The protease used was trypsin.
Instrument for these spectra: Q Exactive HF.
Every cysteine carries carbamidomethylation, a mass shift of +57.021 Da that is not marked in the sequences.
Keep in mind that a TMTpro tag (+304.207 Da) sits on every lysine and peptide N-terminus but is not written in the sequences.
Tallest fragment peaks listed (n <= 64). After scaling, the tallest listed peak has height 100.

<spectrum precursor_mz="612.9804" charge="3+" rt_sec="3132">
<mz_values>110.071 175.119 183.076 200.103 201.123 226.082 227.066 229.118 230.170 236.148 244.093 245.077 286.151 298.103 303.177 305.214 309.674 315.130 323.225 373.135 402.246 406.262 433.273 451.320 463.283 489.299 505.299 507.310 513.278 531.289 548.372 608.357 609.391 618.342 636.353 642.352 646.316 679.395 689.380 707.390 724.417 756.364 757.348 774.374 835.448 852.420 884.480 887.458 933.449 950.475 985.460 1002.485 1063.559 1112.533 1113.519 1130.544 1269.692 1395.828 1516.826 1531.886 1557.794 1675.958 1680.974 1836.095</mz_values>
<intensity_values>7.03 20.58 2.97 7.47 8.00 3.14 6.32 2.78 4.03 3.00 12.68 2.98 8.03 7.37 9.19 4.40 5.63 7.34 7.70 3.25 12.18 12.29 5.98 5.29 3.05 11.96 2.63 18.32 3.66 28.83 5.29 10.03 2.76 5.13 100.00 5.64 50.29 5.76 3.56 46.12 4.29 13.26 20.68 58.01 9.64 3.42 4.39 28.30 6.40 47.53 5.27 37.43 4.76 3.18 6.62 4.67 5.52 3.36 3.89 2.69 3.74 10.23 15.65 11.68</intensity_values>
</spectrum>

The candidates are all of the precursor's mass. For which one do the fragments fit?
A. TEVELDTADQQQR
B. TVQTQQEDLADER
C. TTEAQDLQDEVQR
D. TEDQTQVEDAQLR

The peptide is TTEAQDLQDEVQR (C).

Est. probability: 99%
Explained peaks:
b3	636.35
y6	774.37
y5	646.32
b6	950.48
b4	707.39
y8	1002.49
y4	531.29
y7	887.46
y6-NH3	757.35
y1	175.12
b2	507.31
y6-H2O	756.36
internal QD	244.09
b1	406.26
y3	402.25
b2-H2O	489.30
a3	608.36
b5	835.45
y2	303.18
y2-NH3	286.15
internal DL-CO	201.12
internal AQ	200.10
internal AQD	315.13
y9-NH3	1113.52
b6-NH3	933.45
internal DE-H2O	227.07
a4	679.40
y8-NH3	985.46
b3-H2O	618.34
b7	1063.56
y9	1130.54
cleaved tag	305.21
y4-H2O	513.28
b4-H2O	689.38
internal QDE	373.14
y9-H2O	1112.53
internal DE	245.08
internal DL	229.12